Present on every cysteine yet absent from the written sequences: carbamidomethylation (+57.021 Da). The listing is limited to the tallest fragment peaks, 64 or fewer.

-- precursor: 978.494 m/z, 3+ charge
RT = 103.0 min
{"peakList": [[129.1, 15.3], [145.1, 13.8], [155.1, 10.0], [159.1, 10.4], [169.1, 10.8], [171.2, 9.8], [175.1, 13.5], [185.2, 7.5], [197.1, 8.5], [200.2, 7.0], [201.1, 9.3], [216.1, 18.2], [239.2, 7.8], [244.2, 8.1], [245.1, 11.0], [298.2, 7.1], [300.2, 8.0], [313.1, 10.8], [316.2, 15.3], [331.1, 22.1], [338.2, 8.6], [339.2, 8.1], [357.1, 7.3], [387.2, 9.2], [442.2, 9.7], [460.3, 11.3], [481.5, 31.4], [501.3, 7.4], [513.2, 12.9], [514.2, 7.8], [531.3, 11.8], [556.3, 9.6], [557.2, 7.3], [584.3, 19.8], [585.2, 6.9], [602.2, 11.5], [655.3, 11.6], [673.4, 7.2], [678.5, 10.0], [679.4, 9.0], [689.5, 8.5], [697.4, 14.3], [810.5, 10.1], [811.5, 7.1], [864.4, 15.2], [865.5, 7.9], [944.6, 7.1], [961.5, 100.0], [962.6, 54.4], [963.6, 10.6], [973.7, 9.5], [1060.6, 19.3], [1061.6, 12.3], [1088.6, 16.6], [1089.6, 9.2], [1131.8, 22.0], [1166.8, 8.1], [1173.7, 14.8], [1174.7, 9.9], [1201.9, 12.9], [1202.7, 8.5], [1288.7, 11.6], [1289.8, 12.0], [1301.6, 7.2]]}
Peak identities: 961.5 is y8; 962.6 is y8+i; 481.5 is y8(2+); 331.1 is b4; 584.3 is b7-H2O; 1060.6 is y9; 216.1 is b3; 864.4 is y7; 1173.7 is y10; 145.1 is b2; 175.1 is y1; 513.2 is b6-H2O; 1061.6 is y9+i; 531.3 is b6; 655.3 is b8-H2O; 1288.7 is y11; 602.2 is b7; 460.3 is b5; 313.1 is b4-H2O; 678.5 is y5; 1174.7 is y10+i; 442.2 is b5-H2O; 387.2 is y3; 1166.8 is y20(2+); 865.5 is y7+i; 673.4 is b8; 944.6 is y8-NH3; 585.2 is b7-H2O+i
Possible identities:
1. SGADEAAAPVYSHLLYDIVPGEYQIVR (near certain, 99%)
Precursor neutral mass: 2932.460 Da

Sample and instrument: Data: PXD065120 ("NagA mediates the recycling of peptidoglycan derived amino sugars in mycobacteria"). Sample from Mycolicibacterium smegmatis. Peptides were produced with trypsin as the protease. The measurements were made on Orbitrap Fusion. Fragment tolerance: 0.5 m/z.